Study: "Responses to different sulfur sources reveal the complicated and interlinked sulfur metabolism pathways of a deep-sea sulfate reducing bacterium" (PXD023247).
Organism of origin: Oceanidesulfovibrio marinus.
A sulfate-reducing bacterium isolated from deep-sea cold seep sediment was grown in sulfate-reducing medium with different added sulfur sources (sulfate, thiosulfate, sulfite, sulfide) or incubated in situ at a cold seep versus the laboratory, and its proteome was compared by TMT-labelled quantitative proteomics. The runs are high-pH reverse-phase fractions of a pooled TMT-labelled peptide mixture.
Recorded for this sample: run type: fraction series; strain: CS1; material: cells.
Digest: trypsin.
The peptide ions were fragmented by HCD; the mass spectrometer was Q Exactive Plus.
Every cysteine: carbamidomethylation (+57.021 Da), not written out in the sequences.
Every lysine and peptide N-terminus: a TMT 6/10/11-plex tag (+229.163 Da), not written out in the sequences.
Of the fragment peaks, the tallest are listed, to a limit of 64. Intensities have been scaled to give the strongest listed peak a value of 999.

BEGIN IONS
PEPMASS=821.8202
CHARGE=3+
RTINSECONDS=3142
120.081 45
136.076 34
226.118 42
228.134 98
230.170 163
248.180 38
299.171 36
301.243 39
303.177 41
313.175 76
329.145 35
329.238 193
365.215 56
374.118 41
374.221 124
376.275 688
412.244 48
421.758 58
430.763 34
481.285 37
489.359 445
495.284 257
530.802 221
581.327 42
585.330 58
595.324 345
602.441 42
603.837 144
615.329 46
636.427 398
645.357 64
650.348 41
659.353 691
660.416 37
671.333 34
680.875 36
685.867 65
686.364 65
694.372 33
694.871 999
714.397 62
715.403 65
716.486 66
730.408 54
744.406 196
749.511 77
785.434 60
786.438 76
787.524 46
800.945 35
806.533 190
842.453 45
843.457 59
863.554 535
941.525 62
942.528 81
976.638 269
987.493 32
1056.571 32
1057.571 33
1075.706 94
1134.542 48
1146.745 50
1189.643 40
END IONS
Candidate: VPPHSLEAEQAVLGGIFIK - 0.99
Calculated monoisotopic mass: 2462.4303 Da
Mass error: +3.4 ppm
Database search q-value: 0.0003
Source protein: Replicative DNA helicase (dnaB, A0A6M4XFF4)
Protein's organism: Oceanidesulfovibrio marinus
Order not shown by the fragments: P2-S5
Fragment matches: 120.081 (F immonium), 228.134 (LGG internal), 230.170 (cleaved tag), 299.171 (QAV internal), 301.243 (a_1), 329.145 (AEQ internal), 329.238 (b_1), 365.215 (b_5-H2O²⁺), 374.221 (b_5²⁺), 376.275 (y_1), 421.758 (b_6-H2O²⁺), 430.763 (b_6²⁺), 489.359 (y_2), 495.284 (b_7²⁺), 530.802 (b_8²⁺), 595.324 (b_9²⁺), 636.427 (y_3), 650.348 (b_10-H2O²⁺), 659.353 (b_10²⁺), 685.867 (b_11-H2O²⁺), 686.364 (b_11-NH3²⁺), 694.871 (b_11²⁺), 744.406 (b_12²⁺), 749.511 (y_4), 800.945 (b_13²⁺), 806.533 (y_5), 863.554 (y_6), 976.638 (y_7), 1075.706 (y_8), 1146.745 (y_9), 1189.643 (b_9)
Probable second peptide in the scan: QEQVAGVNLDEEMANLIK/3 at m/z 820.45, with 602.441 (y_3), 615.329 (b_3), 714.397 (b_4), 716.486 (y_4), 785.434 (b_5), 787.524 (y_5), 842.453 (b_6), 941.525 (b_7)